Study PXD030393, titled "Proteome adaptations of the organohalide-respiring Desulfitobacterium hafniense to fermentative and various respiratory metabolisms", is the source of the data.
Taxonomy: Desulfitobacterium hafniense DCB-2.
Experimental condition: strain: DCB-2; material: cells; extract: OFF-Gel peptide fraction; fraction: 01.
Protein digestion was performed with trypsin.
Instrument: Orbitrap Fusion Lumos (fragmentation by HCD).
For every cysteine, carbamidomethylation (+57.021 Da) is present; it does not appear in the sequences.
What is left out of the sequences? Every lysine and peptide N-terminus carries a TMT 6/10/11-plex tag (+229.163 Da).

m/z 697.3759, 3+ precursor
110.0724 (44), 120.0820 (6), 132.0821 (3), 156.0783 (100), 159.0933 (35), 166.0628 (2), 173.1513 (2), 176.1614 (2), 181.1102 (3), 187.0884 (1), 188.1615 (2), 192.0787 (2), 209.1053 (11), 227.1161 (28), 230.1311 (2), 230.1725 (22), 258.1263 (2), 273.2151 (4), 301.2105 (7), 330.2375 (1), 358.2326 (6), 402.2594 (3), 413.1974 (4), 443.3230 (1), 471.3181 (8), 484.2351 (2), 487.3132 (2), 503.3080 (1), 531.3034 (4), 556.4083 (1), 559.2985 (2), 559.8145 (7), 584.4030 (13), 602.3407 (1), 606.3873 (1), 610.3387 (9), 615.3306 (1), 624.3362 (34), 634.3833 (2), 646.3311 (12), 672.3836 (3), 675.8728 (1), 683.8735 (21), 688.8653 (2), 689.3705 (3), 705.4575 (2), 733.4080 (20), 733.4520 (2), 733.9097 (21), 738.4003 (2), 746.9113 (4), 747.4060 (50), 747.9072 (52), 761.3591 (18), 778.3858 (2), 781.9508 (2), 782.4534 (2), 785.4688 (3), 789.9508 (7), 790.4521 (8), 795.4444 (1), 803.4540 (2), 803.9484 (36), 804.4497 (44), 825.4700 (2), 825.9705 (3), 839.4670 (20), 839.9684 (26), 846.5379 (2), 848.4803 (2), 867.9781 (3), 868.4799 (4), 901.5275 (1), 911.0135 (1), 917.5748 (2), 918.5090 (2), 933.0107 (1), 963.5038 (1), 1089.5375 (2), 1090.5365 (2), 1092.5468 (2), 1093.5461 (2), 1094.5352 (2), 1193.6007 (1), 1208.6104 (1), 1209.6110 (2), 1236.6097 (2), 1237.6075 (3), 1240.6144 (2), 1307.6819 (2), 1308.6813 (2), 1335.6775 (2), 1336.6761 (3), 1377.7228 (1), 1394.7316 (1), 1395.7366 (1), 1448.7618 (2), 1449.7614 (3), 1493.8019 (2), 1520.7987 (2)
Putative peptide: ATEDDKEFVLAWAH
Probability correct: 99%
Other possibilities: n/a
Mods: only the fixed ones
Molecular formula: C90[13C]8H146N20[15N]2O28
Precursor mass error: +8.3 ppm
Intensity explained: 73%
Cleavages seen: 13 of 13
Taxon: Desulfitobacterium hafniense
Observed mass: 2089.106 Da
Cleavage: one end was not made by the enzyme
Order not shown by the fragments: none
Fragment assignments: {"156.0783": "y1", "747.9072": "b9 2+ isotope", "747.4060": "b9 2+", "804.4497": "b10 2+ isotope", "110.0724": "immonium H", "803.9484": "b10 2+", "159.0933": "immonium W", "624.3362": "b7 2+", "227.1161": "y2", "839.9684": "b11 2+ isotope", "230.1725": "cleaved tag", "839.4670": "b11 2+", "761.3591": "b5", "646.3311": "b4", "209.1053": "y2-H2O", "559.8145": "b6 2+", "301.2105": "b1", "120.0820": "immonium F", "273.2151": "a1", "531.3034": "b3", "413.1974": "y3", "402.2594": "b2", "689.3705": "b8-H2O 2+ isotope", "258.1263": "AW internal", "484.2351": "y4", "738.4003": "b9-H2O 2+", "733.4520": "KEFV internal", "487.3132": "KE internal", "634.3833": "KEF internal", "230.1311": "AW-CO internal", "688.8653": "b8-H2O 2+", "1493.8019": "b9", "602.3407": "DKE internal", "1395.7366": "b8 isotope", "1394.7316": "b8", "503.3080": "a3", "615.3306": "b7-H2O 2+"}